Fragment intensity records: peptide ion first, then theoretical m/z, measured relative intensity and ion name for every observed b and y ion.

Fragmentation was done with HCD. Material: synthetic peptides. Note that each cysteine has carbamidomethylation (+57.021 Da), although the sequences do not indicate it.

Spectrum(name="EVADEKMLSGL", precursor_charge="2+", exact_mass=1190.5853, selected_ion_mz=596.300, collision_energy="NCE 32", ms2=[(132.1019,100,"y1"),(189.1234,62,"y2"),(229.1183,47,"b2"),(276.1554,25,"y3"),(300.1554,10,"b3"),(389.2395,5,"y4"),(415.1823,4,"b4"),(520.2800,5,"y5"),(544.2249,3,"b5"),(648.3749,31,"y6"),(777.4175,33,"y7"),(803.3604,9,"b7"),(892.4445,35,"y8"),(916.4445,5,"b8"),(963.4816,65,"y9"),(1003.4765,3,"b9"),(1060.4979,3,"b10")])

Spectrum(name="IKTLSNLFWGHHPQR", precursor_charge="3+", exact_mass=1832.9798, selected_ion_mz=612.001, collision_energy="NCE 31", ms2=[(175.1190,10,"y1"),(242.1863,20,"b2"),(269.1483,3,"y4++"),(303.1775,1,"y2"),(337.6777,3,"y5++"),(343.2340,6,"b3"),(366.1884,3,"y6++"),(400.2303,44,"y3"),(456.3181,1,"b4"),(459.2281,6,"y7++"),(532.7623,6,"y8++"),(537.2892,23,"y4"),(589.3043,4,"y9++"),(646.3258,7,"y10++"),(649.3562,1,"b11++"),(657.3930,2,"b6"),(674.3481,6,"y5"),(689.8418,26,"y11++"),(717.8857,2,"b12++"),(731.3696,22,"y6"),(746.3839,25,"y12++"),(796.9077,100,"y13++"),(860.9551,11,"y14++"),(917.4489,19,"y7"),(1064.5173,11,"y8"),(1177.6013,2,"y9"),(1291.6443,2,"y10"),(1297.7052,1,"b11"),(1378.6763,4,"y11")])

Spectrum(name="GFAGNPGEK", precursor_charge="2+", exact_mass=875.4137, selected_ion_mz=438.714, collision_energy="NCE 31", ms2=[(147.1128,4,"y1"),(205.0972,38,"b2"),(276.1343,2,"b3"),(276.1554,3,"y2"),(301.1506,1,"y6++"),(333.1768,5,"y3"),(336.6692,1,"y7++"),(430.2296,80,"y4"),(544.2725,7,"y5"),(601.2940,43,"y6"),(672.3311,100,"y7")])

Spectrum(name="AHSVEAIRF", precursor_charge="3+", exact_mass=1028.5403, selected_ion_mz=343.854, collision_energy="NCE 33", ms2=[(166.0863,83,"y1"),(209.1033,100,"b2"),(296.1353,59,"b3"),(322.1874,74,"y2"),(395.2037,18,"b4"),(435.2714,56,"y3"),(506.3085,82,"y4")])

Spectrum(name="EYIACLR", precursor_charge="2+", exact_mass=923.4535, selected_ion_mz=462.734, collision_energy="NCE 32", ms2=[(175.1190,12,"y1"),(260.1390,3,"y4++"),(288.2030,8,"y2"),(293.1132,7,"b2"),(316.6811,2,"y5++"),(406.1973,1,"b3"),(448.2337,30,"y3"),(519.2708,100,"y4"),(632.3549,49,"y5"),(795.4182,3,"y6")])

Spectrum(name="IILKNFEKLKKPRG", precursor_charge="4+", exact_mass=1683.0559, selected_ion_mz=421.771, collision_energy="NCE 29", ms2=[(165.1002,1,"y3++"),(227.1754,13,"b2"),(229.1477,1,"y4++"),(232.1404,1,"y2"),(293.1952,3,"y5++"),(329.1932,16,"y3"),(349.7372,3,"y6++"),(368.2292,1,"y9+++"),(406.2435,1,"y10+++"),(413.7847,8,"y7++"),(448.9419,28,"y11+++"),(457.2881,13,"y4"),(478.3060,5,"y8++"),(486.6365,100,"y12+++"),(524.3312,71,"y13+++"),(551.8402,13,"y9++"),(585.3831,10,"y5"),(608.8617,79,"y10++"),(672.9092,59,"y11++"),(698.4672,6,"y6"),(729.4512,17,"y12++"),(729.4658,17,"b6"),(826.5621,3,"y7"),(955.6047,2,"y8"),(986.6033,1,"b8"),(1102.6731,1,"y9")])

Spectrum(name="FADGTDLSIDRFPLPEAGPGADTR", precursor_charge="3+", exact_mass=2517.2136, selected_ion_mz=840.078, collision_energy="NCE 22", ms2=[(219.1128,16,"b2"),(276.1666,20,"y2"),(308.6561,6,"y6++"),(334.1397,11,"b3"),(485.7331,100,"y10++"),(492.2089,7,"b5"),(590.8015,11,"y12++"),(607.2358,10,"b6"),(616.3049,17,"y6"),(669.8199,10,"b12++"),(673.3264,24,"y7"),(718.3463,14,"b13++"),(720.3199,5,"b7"),(742.3862,8,"y14++"),(744.3635,14,"y8"),(774.8883,39,"b14++"),(799.8997,16,"y15++"),(823.4147,7,"b15++"),(856.4418,21,"y16++"),(887.9360,6,"b16++"),(899.9578,58,"y17++"),(923.4545,7,"b17++"),(951.9653,11,"b18++"),(956.4998,18,"y18++"),(970.4589,73,"y10"),(1014.0132,25,"y19++"),(1064.5209,7,"b21++"),(1064.5371,7,"y20++"),(1093.0479,17,"y21++"),(1150.5613,29,"y22++"),(1180.5957,12,"y12"),(1338.6324,7,"b12"),(1548.7693,22,"b14")])

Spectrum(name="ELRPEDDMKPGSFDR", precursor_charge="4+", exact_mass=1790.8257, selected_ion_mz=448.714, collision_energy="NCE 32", ms2=[(175.1190,19,"y1"),(219.1108,2,"y3++"),(290.1459,12,"y2"),(339.6639,18,"y6++"),(399.2350,2,"b3"),(403.7114,10,"y7++"),(437.2143,9,"y3"),(465.2066,1,"y12+++"),(469.2317,5,"y8++"),(496.2878,1,"b4"),(517.2403,3,"y13+++"),(524.2463,5,"y4"),(526.7451,4,"y9++"),(554.9350,1,"y14+++"),(581.2678,13,"y5"),(584.2586,6,"y10++"),(648.7799,2,"y11++"),(678.3167,100,"b12++"),(678.3206,100,"y6"),(697.3063,1,"y12++"),(806.4155,4,"y7"),(855.3843,1,"b7")])

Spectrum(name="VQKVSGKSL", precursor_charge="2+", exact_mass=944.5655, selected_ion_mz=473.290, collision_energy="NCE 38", ms2=[(132.1019,89,"y1"),(219.1339,100,"y2"),(228.1343,45,"b2"),(455.2976,14,"b4"),(491.2824,36,"y5"),(590.3508,19,"y6"),(718.4457,43,"y7")])

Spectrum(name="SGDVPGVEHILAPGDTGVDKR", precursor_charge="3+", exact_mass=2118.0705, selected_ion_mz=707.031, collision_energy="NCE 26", ms2=[(145.0608,1,"b2"),(175.1190,2,"y1"),(260.0877,32,"b3"),(303.2139,8,"y2"),(338.1928,1,"y6++"),(359.1561,8,"b4"),(472.7434,13,"y9++"),(508.2620,3,"y10++"),(564.8040,1,"y11++"),(574.3307,1,"y5"),(588.3064,2,"b12++"),(621.3461,1,"y12++"),(675.3784,3,"y6"),(689.8755,2,"y13++"),(754.3968,2,"y14++"),(790.4053,1,"y7"),(832.4418,5,"y16++"),(847.4268,2,"y8"),(880.9681,100,"y17++"),(930.5023,3,"y18++"),(944.4796,12,"y9"),(988.0158,2,"y19++"),(1015.5167,5,"y10"),(1016.5266,2,"y20++"),(1104.5684,2,"b11"),(1128.6007,4,"y11"),(1175.6055,6,"b12"),(1241.6848,1,"y12")])

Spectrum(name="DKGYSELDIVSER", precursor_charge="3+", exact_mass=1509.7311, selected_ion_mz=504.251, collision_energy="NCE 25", ms2=[(175.1190,4,"y1"),(196.1004,1,"y3++"),(244.1292,3,"b2"),(245.6346,8,"y4++"),(276.1266,1,"b5++"),(301.1506,1,"b3"),(302.1767,7,"y5++"),(304.1616,4,"y2"),(340.6479,2,"b6++"),(359.6901,1,"y6++"),(391.1936,70,"y3"),(397.1900,3,"b7++"),(416.2322,2,"y7++"),(454.7034,10,"b8++"),(464.2140,8,"b4"),(490.2620,100,"y4"),(511.2455,2,"b9++"),(524.2695,1,"y9++"),(551.2460,3,"b5"),(560.7797,1,"b10++"),(603.3461,25,"y5"),(604.2957,1,"b11++"),(680.2886,33,"b6"),(718.3730,33,"y6"),(793.3727,8,"b7"),(831.4570,3,"y7"),(908.3996,50,"b8"),(960.4996,1,"y8"),(1021.4836,13,"b9"),(1120.5521,1,"b10")])